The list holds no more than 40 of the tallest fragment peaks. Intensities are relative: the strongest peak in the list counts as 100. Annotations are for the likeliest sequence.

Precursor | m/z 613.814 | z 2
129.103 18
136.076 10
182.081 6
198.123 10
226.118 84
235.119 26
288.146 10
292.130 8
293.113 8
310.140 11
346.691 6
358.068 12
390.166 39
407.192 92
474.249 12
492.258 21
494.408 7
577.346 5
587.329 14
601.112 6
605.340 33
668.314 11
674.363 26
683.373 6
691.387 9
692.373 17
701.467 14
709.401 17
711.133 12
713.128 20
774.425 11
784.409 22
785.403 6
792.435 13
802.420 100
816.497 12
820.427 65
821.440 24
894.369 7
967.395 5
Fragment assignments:
ion	m/z
y1	182.081
y2	310.140
y3	407.192
b2	235.119
b5	492.258
b6	605.340
b7	692.373
b7^2	346.691
b8	820.427
y2-H2O	292.130
y2-NH3	293.113
y3-NH3	390.166
b3-H2O	288.146
b5-H2O	474.249
b6-H2O	587.329
b7-H2O	674.363
b8-H2O	802.420
a6	577.346
a8	792.435
QP-CO internal	198.123
QP internal	226.118
Y immonium	136.076
Leading candidate: HPASVLSQPQY
Confidence: 99%
Runners-up: none
Modifications: none
Molecular formula: C55H83N15O17
Matched intensity: 74%
Bonds covered: 7 of 10
Species: Homo sapiens

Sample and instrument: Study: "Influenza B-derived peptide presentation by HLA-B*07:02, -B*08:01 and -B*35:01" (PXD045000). The sample analysed here came from Homo sapiens. Sample details: strain: C1R.B*35:01; material: B-lymphoblastoid cells; genotype: transfected with HLA-B*35:01; treatment: uninfected; extract: HLA class I peptides immunopurified with W6/32 antibody; fraction: pool 3. These are peptides measured without any protease digest. Source instrument: Q Exactive.